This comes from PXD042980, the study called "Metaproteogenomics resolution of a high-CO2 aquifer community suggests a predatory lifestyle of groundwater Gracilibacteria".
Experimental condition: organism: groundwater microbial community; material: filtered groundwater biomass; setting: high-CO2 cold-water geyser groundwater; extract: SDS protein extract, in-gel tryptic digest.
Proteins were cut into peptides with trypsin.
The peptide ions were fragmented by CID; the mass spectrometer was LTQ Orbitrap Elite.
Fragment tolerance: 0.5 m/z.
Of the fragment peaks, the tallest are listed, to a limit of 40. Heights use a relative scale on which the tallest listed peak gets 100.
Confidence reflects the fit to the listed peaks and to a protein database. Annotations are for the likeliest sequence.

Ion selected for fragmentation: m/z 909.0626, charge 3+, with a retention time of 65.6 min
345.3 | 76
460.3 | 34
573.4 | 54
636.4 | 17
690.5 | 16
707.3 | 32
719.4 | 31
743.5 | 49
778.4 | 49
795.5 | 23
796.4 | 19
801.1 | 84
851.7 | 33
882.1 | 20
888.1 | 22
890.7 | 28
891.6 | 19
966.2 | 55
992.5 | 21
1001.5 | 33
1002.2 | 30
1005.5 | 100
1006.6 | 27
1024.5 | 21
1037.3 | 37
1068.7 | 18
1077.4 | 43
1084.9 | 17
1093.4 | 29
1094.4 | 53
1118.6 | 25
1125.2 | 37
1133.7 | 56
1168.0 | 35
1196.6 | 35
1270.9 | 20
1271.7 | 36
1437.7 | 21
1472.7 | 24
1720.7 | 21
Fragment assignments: y3 +PTK 345.3, y4 +D 460.3, y5 +L 573.4, y7 +GI 743.5, y8 +M[+15.9949] 890.7, y20++ 1093.4, b8 795.5, b10 +ND 1024.5, b8-NH3 778.4, y8 iso1 891.6
Ranked matches: {"GNYGFNAANDTYGDMIEM[+15.9949]GILDPTK picked at isotope +2": "85%", "none of these": "15%"}
Monoisotopic mass: 2722.1891 Da | Intensity explained: 27% | Order not fixed by the main ion series: G1-F5, N6-A8, N9-D10, T11-E17, G19-I20, P23-K25